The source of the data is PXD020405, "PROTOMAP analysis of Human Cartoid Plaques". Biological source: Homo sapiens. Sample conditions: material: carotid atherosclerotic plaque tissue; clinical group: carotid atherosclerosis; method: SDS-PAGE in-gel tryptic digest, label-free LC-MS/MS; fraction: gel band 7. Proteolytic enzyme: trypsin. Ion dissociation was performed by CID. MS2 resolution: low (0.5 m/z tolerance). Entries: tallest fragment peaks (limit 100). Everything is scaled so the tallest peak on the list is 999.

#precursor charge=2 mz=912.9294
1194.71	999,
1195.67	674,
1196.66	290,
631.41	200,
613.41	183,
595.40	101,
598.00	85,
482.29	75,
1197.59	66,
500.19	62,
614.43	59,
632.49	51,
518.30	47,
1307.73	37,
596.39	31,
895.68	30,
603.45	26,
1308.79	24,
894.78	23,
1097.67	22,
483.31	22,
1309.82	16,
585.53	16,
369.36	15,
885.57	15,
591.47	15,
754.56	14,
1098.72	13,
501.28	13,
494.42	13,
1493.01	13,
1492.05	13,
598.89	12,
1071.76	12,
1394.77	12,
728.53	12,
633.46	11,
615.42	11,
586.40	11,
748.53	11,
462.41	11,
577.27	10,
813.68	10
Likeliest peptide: ISETSLPPDMYEC[Propionamide]LR
Confidence: 70%
Measured neutral mass: 1823.844 Da
Peak labels: {"462.41": "y3", "885.57": "y6", "1097.67": "y8", "1194.71": "y9", "598.00": "y9 2+", "1307.73": "y10", "518.30": "b5", "631.41": "b6", "728.53": "b7", "500.19": "b5-H2O", "613.41": "b6-H2O", "603.45": "a6", "501.28": "b5-H2O isotope", "614.43": "b6-H2O isotope", "632.49": "b6 isotope", "1098.72": "y8 isotope", "1195.67": "y9 isotope", "1308.79": "y10 isotope"}